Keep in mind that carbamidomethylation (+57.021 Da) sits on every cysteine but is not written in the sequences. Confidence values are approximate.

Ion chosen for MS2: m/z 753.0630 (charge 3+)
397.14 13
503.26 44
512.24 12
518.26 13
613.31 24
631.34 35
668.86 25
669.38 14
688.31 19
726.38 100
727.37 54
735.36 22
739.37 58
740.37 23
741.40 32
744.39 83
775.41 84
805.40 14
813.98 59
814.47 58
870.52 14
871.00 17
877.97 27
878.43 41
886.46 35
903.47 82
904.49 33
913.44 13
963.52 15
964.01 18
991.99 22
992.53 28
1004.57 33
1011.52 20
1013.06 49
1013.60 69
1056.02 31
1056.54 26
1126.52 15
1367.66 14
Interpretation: TMVDALLPAIDTLQSNADLQK
Estimated probability: 0.90
Modifications: none | Molecular formula: C97H165N25O34S | Explained intensity: 63% | Cleavages seen: 11 of 20 | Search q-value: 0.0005 | Protein: Dihydroxyacetone kinase subunit L (BAE30_00360, A0A1E7Z4L6) | Species: Acidithiobacillus caldus
Peak identities: 503.26 y4, 688.31 y6, 775.41 y7, 903.47 y8, 813.98 y15++, 870.52 y16++, 964.01 y18++, 1013.06 y19++, 518.26 b5, 631.34 b6, 744.39 b7, 878.43 b17++, 991.99 b19++, 1056.02 b20++, 886.46 y8-NH3, 613.31 b6-H2O, 726.38 b7-H2O, 668.86 b13-H2O++, 805.40 y15-NH3++ or y15-H2O++, 727.37 b7-H2O 13C, 904.49 y8 13C

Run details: Organism(s): Acidithiobacillus caldus. Cells pelleted, proteins acetone-precipitated, urea/thiourea dissolved, reduced, alkylated, digested with LysC and trypsin, STAGE-tip cleanup; nanoUPLC HSS T3 C18, 180 min gradient, LTQ Orbitrap Elite positive mode, CID ion-trap MS/MS. Sample conditions: material: planktonic cells. The protein sample was treated with trypsin for digestion. Analysis was carried out on LTQ Orbitrap Elite. Fragment masses are of low resolution, good to about 0.5 m/z.